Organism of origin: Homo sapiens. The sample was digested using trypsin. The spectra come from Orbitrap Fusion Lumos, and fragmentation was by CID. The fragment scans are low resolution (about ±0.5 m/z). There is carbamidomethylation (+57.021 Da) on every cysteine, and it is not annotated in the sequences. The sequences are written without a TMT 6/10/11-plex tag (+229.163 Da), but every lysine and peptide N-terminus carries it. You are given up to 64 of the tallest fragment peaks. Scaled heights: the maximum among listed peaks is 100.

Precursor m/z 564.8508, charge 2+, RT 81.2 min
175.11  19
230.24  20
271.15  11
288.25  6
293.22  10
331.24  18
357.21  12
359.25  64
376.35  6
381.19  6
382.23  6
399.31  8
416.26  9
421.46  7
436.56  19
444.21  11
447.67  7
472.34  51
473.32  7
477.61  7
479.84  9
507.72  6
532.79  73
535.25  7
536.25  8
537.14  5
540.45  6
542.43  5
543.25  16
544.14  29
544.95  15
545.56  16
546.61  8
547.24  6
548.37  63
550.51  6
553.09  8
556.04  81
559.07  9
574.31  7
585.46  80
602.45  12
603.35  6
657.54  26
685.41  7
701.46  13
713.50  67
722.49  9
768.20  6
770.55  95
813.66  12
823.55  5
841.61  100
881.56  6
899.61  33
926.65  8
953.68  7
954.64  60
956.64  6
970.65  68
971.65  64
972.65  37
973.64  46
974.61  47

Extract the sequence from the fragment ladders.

The 2+ precursor at m/z 564.8508 corresponds to a neutral mass of 1127.687 Da.

Reading the y ions from the C-terminus, with water plus a proton (19.018) as the start:
y1 175.11: +156.09 = R
y2 288.25: +113.14 = L/I
y3 416.26: +128.01 = Q
y5 657.54: +241.28 = a gap, perhaps L/I + Q
y6 770.55: +113.01 = L/I
MH+ minus the last y ion: 358.14 = E with the terminal +229.16

b ions, from the N-terminus, starting at a proton (1.007):
b1 359.25: +358.24 = E with the terminal +229.16
b2 472.34: +113.09 = L/I
b3 585.46: +113.12 = L/I
b4 713.50: +128.04 = Q
b5 841.61: +128.11 = Q
b6 954.64: +113.03 = L/I
Gap between the last b ion and the whole peptide (MH+, less water): 156.04 = R

With a calculated mass of 1127.687 Da, ELLQQLR is the matched peptide. The mass differences alone cannot distinguish L from I.

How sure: high
Marked peaks:
m/z 175.11: y1
m/z 288.25: y2
m/z 416.26: y3
m/z 657.54: y5
m/z 770.55: y6
m/z 359.25: b1
m/z 472.34: b2
m/z 585.46: b3
m/z 713.50: b4
m/z 841.61: b5
m/z 954.64: b6
m/z 271.15: y2-17
m/z 399.31: y3-17
m/z 823.55: b5-18
m/z 331.24: a1
m/z 444.21: a2
m/z 926.65: a6
m/z 556.04: precursor-18^2
m/z 473.32: b2 iso1